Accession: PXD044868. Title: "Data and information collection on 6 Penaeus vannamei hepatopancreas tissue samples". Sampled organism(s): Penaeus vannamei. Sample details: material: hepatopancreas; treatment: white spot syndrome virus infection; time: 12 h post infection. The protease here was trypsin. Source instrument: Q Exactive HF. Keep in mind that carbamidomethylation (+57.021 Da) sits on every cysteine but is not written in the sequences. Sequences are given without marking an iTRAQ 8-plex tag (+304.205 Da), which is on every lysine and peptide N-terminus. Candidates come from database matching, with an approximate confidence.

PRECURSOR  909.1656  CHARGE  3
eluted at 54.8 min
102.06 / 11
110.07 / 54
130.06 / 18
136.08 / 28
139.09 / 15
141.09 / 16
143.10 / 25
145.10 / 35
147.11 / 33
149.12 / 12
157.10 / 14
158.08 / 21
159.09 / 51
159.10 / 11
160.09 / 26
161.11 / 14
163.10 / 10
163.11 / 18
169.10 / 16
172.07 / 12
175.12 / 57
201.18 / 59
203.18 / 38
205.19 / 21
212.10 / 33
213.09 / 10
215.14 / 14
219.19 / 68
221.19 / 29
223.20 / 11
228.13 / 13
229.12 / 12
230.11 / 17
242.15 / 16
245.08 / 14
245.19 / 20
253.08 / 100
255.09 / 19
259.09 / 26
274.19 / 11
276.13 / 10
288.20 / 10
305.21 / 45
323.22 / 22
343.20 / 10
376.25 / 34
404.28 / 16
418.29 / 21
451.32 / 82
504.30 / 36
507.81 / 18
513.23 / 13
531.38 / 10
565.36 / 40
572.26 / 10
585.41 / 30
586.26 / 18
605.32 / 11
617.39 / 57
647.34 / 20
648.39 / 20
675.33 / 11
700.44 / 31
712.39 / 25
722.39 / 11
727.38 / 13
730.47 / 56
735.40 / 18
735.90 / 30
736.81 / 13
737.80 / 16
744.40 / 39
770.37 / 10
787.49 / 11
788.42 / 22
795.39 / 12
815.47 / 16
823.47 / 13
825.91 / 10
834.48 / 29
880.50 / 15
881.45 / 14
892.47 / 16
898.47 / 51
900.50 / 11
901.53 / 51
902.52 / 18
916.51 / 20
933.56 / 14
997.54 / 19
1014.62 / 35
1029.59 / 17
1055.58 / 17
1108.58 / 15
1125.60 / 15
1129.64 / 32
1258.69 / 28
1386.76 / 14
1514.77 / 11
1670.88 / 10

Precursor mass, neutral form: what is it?
With 1.00728 as the proton mass, (m/z − 1.00728) × 3 = 2724.475 Da.

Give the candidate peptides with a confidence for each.
  AQLLGNIDEQTLQVWM[Oxidation]NK: confident

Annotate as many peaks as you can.
- 451.32: y1
- 565.36: y2
- 712.39: y3
- 898.47: y4
- 997.54: y5
- 1125.60: y6
- 376.25: b1
- 504.30: b2
- 617.39: b3
- 730.47: b4
- 787.49: b5
- 901.53: b6
- 1014.62: b7
- 1129.64: b8
- 1258.69: b9
- 1386.76: b10
- 648.39: y3-CH4SO
- 881.45: y4-NH3
- 1108.58: y6-NH3
- 343.20: int(QTL)
- 102.06: immonium E
- 159.09: immonium W

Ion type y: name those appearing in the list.
y1, y2, y3, y4, y5 and y6.